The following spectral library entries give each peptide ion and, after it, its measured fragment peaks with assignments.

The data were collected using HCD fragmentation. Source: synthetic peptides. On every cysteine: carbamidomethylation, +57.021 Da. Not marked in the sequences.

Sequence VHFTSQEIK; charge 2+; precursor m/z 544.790
'110.071': 14 H immonium
'129.102': 7 y1-H2O
'130.086': 6 y1-NH3
'136.076': 2
'138.066': 1
'141.102': 13
'147.113': 14 y1
'164.118': 4
'166.061': 38
'169.097': 7
'175.119': 2
'193.145': 2
'209.140': 19 a2
'216.098': 2 internal SQ
'220.108': 29
'231.080': 7
'237.134': 89 b2
'245.078': 2
'257.139': 4 internal HF-CO
'258.109': 2 internal QE
'259.074': 2
'260.197': 18 y2
'281.114': 3
'285.135': 8 internal HF
'298.139': 2
'303.177': 5
'345.139': 4 internal SQE
'371.234': 3
'384.203': 18 b3
'389.239': 3 y3
'404.225': 7
'446.189': 6 internal TSQE
'458.223': 1 internal SQEI
'464.215': 2 internal FTSQ
'485.249': 3 b4
'486.251': 9 y8-H2O(2+)
'495.256': 84 y8(2+)
'500.261': 2
'517.299': 2 y4
'527.273': 4
'535.789': 4 precursor-H2O(2+)
'554.275': 1 b5-H2O
'559.276': 2
'567.288': 10
'575.243': 3
'593.256': 10
'601.275': 2
'604.330': 9 y5
'678.347': 2
'682.317': 17
'687.364': 2 y6-H2O
'688.330': 3
'700.343': 4 b6
'705.377': 31 y6
'730.314': 9
'793.347': 3
'801.386': 1 a7
'811.360': 15
'829.383': 13 b7
'834.434': 6 y7-H2O
'843.402': 4
'852.446': 100 y7
'942.469': 2 b8
'989.501': 3 y8
How sure: 99%

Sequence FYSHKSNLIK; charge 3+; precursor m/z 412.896
'110.071': 5 H immonium
'120.081': 100 F immonium
'129.102': 20 y1-H2O
'130.086': 13 y1-NH3
'136.076': 30 Y immonium
'147.113': 22 y1
'175.119': 6
'183.149': 4
'200.139': 9
'211.143': 3
'225.098': 17 internal SH
'260.196': 6 y2
'283.144': 43 a2
'298.702': 4
'311.138': 6 b2
'315.173': 8
'335.707': 7
'348.696': 11
'351.727': 3 y6(2+)
'353.196': 3
'364.215': 7
'376.724': 6
'382.208': 4
'385.255': 15
'388.159': 5 internal YSH
'394.844': 3
'401.194': 4
'402.219': 3
'404.232': 4
'406.234': 10
'406.892': 5 precursor-H2O(3+)
'407.228': 7 precursor-H2O(3+) 13C
'407.553': 4
'415.713': 4
'420.258': 29 y7(2+)
'447.724': 6
'454.768': 3 y8-H2O(2+)
'458.255': 5
'463.774': 69 y8(2+)
'475.246': 5
'489.247': 5 b8(2+)
'496.296': 17
'501.245': 4
'504.748': 27
'516.270': 4
'532.292': 7
'536.303': 11 y9-H2O(2+)
'536.797': 9 y9-NH3(2+)
'545.306': 62 y9(2+)
'556.345': 3 y5-H2O
'561.288': 5
'566.281': 16
'574.355': 15 y5
'609.371': 6
'629.343': 14
'638.300': 4
'639.296': 6
'640.309': 4
'667.349': 8
'693.400': 4
'702.449': 19 y6
'780.433': 7
'830.416': 6
'943.502': 5
How sure: 99%

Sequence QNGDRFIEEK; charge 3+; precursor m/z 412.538
'120.081': 32 F immonium
'129.066': 4
'129.102': 35 y1-H2O
'130.086': 20 y1-NH3
'136.076': 6
'147.113': 29 y1
'175.119': 3
'181.061': 10
'198.087': 6
'209.056': 6
'225.098': 4 b2-H2O
'226.082': 13 b2-NH3
'240.134': 10
'255.108': 4
'258.145': 27 y2-H2O
'269.106': 5
'276.155': 29 y2
'319.639': 7
'335.100': 4
'350.662': 4 b6-H2O(2+)
'385.187': 5
'385.883': 3
'387.187': 45 y3-H2O
'390.906': 3
'393.207': 6
'393.700': 4
'397.146': 3 b4-H2O
'400.533': 4
'400.861': 9
'405.198': 20 y3
'406.535': 100 precursor-H2O(3+)
'440.262': 14
'457.728': 7
'463.211': 3
'468.743': 7 y7(2+)
'471.725': 32 b8-H2O(2+)
'488.250': 5 y8-H2O(2+)
'497.254': 59 y8(2+)
'518.283': 12 y4
'522.245': 6
'536.245': 21 b9-H2O(2+)
'537.196': 26
'545.247': 12 b9(2+)
'545.756': 14
'554.271': 20 y9(2+)
'555.242': 3
'559.761': 5
'589.309': 3
'601.279': 8
'609.790': 23
'640.380': 8
'656.279': 5
'665.347': 3 y5
'673.307': 3
'684.275': 22
'701.299': 13 b6-NH3
'718.353': 12
'797.358': 3
'814.381': 5 b7-NH3
'815.368': 4
'832.395': 4
'847.401': 5
'943.429': 9 b8-NH3
'1072.468': 3 b9-NH3
How sure: 99%